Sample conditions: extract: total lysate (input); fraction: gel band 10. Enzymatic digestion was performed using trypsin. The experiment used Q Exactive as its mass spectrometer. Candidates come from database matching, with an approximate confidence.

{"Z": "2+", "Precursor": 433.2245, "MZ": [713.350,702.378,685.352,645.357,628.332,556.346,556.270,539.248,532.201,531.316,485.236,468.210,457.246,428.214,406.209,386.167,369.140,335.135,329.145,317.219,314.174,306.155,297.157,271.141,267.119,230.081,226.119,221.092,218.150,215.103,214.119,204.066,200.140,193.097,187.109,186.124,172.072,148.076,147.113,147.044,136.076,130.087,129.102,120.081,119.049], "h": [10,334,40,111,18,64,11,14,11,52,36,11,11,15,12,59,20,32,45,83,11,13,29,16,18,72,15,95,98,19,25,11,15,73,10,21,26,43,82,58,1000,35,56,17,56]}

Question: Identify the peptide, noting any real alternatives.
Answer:
- YGNVDVAK [near certain]

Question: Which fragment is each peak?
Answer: 136.08 immonium Y, 702.38 y7, 645.36 y6, 218.15 y2, 221.09 b2, 317.22 y3, 147.11 y1, 193.10 a2, 386.17 int(GNVD), 129.10 y1-H2O, 531.32 y5, 329.15 int(NVD), 685.35 y7-NH3, 130.09 y1-NH3, 335.14 b3, 172.07 int(GN), 214.12 int(NV), 186.12 int(NV-CO), 215.10 int(VD), 628.33 y6-NH3, 271.14 int(GNV), 200.14 y2-H2O, 428.21 int(NVDV), 532.20 b5-NH3, 314.17 y6-H2O^2+, 187.11 int(VD-CO)

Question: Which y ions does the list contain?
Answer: y1, y2, y3, y5, y6 and y7.